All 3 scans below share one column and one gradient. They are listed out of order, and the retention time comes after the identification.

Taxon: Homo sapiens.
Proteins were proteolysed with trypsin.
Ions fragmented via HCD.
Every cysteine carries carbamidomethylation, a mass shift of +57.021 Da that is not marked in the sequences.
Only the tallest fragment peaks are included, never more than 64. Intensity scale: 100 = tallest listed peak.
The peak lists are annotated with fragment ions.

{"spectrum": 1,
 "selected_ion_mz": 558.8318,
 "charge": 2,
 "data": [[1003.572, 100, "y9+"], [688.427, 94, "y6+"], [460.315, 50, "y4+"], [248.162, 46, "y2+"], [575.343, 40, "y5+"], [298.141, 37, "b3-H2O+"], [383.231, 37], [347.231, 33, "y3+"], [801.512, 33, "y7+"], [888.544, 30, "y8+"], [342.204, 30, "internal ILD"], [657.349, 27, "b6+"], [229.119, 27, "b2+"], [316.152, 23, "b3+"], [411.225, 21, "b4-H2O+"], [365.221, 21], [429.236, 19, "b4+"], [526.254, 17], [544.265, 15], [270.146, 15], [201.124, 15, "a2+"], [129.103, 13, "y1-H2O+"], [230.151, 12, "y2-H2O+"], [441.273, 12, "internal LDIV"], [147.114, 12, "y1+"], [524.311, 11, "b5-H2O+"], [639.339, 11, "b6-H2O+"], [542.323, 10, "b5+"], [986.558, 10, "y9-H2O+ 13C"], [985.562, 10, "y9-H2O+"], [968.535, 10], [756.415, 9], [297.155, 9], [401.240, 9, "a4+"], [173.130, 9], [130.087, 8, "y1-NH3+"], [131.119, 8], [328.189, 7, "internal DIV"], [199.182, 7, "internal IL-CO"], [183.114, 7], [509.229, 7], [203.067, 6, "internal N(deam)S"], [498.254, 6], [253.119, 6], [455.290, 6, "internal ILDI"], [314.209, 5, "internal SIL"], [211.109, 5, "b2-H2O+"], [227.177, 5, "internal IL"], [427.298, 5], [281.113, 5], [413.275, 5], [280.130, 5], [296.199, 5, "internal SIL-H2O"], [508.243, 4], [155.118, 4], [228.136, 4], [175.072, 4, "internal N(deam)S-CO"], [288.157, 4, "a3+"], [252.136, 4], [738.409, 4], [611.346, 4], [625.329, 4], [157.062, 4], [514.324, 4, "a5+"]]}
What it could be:
1) IN(deam)SILDIVTK | very strong, 99%
Eluted at 50.8 min

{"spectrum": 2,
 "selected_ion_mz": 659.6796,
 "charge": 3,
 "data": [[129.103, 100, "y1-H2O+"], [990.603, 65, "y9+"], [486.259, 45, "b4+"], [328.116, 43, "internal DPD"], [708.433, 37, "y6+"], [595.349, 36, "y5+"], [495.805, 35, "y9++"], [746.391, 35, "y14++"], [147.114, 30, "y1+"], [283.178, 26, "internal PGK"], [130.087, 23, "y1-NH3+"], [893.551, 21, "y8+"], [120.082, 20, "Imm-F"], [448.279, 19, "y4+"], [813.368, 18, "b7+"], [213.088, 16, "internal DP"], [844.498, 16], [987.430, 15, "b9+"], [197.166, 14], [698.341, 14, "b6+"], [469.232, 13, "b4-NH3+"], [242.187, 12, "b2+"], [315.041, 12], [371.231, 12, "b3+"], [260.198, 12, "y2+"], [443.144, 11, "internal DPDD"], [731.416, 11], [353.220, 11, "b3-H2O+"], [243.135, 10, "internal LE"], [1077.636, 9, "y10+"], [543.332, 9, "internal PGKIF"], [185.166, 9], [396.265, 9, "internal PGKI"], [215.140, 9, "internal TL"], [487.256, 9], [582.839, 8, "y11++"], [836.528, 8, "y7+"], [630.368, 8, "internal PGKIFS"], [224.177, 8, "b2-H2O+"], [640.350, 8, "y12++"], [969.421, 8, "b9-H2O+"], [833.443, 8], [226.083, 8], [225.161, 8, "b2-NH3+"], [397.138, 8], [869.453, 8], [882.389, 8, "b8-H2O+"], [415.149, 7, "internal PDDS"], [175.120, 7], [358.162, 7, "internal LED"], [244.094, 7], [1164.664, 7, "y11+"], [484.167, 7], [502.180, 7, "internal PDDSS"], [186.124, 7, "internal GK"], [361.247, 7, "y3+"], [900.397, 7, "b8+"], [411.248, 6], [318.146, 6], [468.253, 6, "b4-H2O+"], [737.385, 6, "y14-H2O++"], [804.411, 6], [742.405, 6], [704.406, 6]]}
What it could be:
1) KLEDPDDSSPGKIFSTLK | very strong, 99%
Eluted at 41.3 min

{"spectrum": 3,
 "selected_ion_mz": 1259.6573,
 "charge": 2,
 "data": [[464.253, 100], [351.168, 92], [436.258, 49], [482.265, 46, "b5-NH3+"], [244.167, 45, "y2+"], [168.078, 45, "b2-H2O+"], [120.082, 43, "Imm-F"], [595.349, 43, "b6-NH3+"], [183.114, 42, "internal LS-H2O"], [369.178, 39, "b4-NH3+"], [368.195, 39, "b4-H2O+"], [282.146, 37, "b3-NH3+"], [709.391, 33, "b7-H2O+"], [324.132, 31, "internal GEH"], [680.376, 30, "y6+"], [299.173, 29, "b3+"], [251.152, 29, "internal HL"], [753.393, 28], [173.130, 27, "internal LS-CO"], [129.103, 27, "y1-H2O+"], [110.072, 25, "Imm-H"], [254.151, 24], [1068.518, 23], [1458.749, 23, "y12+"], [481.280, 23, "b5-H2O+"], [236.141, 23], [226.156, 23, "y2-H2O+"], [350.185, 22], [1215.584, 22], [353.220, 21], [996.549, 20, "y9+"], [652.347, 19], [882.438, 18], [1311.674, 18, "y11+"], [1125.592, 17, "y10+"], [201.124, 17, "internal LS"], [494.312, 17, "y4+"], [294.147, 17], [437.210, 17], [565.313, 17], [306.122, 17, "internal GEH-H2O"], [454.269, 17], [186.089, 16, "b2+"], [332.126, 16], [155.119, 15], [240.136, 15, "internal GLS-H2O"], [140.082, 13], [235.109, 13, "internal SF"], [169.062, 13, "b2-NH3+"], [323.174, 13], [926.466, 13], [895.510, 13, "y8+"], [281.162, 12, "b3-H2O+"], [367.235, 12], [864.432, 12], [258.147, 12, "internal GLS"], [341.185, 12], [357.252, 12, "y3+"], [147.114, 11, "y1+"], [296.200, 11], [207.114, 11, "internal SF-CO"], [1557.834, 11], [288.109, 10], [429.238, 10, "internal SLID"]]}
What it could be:
1) QGLSLIDSFVFWETSKGEHLPK | very strong, 99%
Eluted at 60.7 min